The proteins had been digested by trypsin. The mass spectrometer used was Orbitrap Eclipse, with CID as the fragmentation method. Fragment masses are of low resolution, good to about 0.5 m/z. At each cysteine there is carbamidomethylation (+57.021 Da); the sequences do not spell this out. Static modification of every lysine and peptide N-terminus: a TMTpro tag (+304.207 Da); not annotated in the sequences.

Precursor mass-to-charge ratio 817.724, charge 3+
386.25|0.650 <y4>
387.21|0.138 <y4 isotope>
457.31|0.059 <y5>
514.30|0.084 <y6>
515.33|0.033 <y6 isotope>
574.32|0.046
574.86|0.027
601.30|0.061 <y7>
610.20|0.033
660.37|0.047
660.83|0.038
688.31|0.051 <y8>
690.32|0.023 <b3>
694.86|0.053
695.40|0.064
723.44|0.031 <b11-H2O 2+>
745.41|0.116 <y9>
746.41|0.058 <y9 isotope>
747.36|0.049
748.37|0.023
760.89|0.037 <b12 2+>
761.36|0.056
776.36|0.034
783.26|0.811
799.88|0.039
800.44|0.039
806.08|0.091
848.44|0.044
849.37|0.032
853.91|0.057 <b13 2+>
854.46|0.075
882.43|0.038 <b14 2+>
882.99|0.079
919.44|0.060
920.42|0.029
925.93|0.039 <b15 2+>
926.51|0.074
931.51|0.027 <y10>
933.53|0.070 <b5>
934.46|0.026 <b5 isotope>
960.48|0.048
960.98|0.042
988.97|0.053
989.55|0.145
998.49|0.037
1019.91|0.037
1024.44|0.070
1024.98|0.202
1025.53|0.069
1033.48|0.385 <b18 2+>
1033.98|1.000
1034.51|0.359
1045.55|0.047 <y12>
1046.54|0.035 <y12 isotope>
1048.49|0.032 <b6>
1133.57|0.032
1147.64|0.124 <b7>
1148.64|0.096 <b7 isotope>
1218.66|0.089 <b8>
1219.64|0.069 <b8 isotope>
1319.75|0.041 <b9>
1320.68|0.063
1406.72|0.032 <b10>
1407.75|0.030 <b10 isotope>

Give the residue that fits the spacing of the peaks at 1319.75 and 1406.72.
The difference is 86.97, which corresponds to serine (S), residue mass 87.03.

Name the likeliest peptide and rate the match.
EQQGWDVATSGGWGSSGAPGGR [0.99]

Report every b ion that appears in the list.
b3, b5, b6, b7, b8, b9, b10, b12, b13, b14, b15 and b18.

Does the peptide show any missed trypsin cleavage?
The peptide contains none.